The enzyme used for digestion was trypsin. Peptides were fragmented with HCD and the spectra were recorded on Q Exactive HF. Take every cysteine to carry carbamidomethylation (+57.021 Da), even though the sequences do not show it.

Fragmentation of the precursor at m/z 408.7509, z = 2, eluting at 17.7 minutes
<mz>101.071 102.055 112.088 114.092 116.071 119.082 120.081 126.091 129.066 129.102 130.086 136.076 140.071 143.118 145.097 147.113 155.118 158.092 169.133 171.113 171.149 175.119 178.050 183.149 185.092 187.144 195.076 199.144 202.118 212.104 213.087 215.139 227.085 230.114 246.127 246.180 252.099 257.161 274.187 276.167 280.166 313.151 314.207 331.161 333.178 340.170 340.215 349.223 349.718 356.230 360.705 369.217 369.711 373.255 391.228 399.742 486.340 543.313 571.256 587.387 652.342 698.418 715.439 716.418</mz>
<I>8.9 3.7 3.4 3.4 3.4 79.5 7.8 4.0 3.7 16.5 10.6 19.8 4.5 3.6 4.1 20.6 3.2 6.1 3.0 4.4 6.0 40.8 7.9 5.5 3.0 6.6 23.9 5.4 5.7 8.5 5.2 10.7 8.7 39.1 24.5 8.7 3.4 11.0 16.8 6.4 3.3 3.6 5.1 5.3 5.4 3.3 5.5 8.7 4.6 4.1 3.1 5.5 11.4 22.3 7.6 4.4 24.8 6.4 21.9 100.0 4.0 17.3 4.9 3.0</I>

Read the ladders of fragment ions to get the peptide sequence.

The neutral mass is 815.487 Da for the 2+ precursor at m/z 408.7509.

Reading the y ions from the C-terminus, with water plus a proton (19.018) as the start:
y1 175.119: +156.101 = R
y2 274.187: +99.068 = V
y3 373.255: +99.068 = V
y4 486.340: +113.085 = L/I
y5 587.387: +101.047 = T
y6 715.439: +128.052 = Q
From the final y ion to the whole peptide (MH+): 101.06 = T

b ions: N-terminus first, starting mass one proton (1.007):
b2 230.114: +229.107 = maybe Q + T; order not shown
b3 331.161: +101.047 = T
b5 543.313: +212.152 = maybe L/I + V; order not shown
Going from the last b ion to the whole peptide (MH+ minus water): 255.17 = maybe R + V; order not shown

Peptide matched to the spectrum: TQTLVVR, computed mass 815.487 Da. The steps do not tell L from I, so the letters chosen there are not shown by the ladders.

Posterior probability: 0.99
Matched peaks:
175.119  y(1)
274.187  y(2)
373.255  y(3)
486.340  y(4)
587.387  y(5)
715.439  y(6)
230.114  b(2)
331.161  b(3)
543.313  b(5)
158.092  y(1)-NH3
257.161  y(2)-NH3
356.230  y(3)-NH3
698.418  y(6)-NH3
349.223  y(6)-H2O²⁺
212.104  b(2)-H2O
213.087  b(2)-NH3
313.151  b(3)-H2O
202.118  a(2)
399.742  precursor-H2O²⁺
171.149  internal-VV-CO
187.144  internal-TL-CO
199.144  internal-VV
215.139  internal-TL
314.207  internal-TLV
101.071  imm(Q)
112.088  imm(R-NH3)